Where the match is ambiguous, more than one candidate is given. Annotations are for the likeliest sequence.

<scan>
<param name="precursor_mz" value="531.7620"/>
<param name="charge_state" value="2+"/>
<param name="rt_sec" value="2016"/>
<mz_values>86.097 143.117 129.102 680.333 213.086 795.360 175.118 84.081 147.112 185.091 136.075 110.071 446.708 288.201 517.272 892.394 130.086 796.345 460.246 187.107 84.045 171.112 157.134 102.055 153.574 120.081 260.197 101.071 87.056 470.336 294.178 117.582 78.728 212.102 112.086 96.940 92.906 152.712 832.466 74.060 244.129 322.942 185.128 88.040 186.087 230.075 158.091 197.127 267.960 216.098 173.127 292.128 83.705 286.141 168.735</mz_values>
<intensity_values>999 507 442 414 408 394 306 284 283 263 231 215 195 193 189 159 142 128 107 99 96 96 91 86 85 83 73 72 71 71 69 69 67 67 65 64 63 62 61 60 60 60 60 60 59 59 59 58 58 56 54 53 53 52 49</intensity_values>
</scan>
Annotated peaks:
mz,ion
88.04,imm. D
112.09,imm. R-NH3
136.08,imm. Y
143.12,a2
158.09,y1-NH3
171.11,b2
175.12,y1
286.14,internal AVD
292.13,internal YGA
446.71,y8^2
460.25,y4
517.27,y5
680.33,y6
795.36,y7
Peptide call: AVPDYGAVDR
Probability correct: 99%
Modifications: none
Share of listed intensity explained: 33%
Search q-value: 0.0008
Protein match: UDP-N-acetylmuramoylalanine--D-glutamate ligase (murD, A0A0K2G7V7)
Residues: 408-417
Taxon: Nitrospira moscoviensis

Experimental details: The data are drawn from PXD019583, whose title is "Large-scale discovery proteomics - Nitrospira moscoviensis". Sample species: Nitrospira moscoviensis. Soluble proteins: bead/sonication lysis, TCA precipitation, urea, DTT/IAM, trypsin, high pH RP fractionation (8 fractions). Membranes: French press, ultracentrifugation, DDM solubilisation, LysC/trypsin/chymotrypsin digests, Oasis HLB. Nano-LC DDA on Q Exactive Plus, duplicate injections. Conditions of this sample: run type: fraction series; strain: M-1; genome: NZ_CP011801.1; material: cells; medium: NOB mineral salts medium with nitrite; setting: membrane bioreactor, steady state; extract: soluble protein fraction, high pH reversed-phase fractionated; fraction: high pH fraction 2. The proteins were cleaved with trypsin.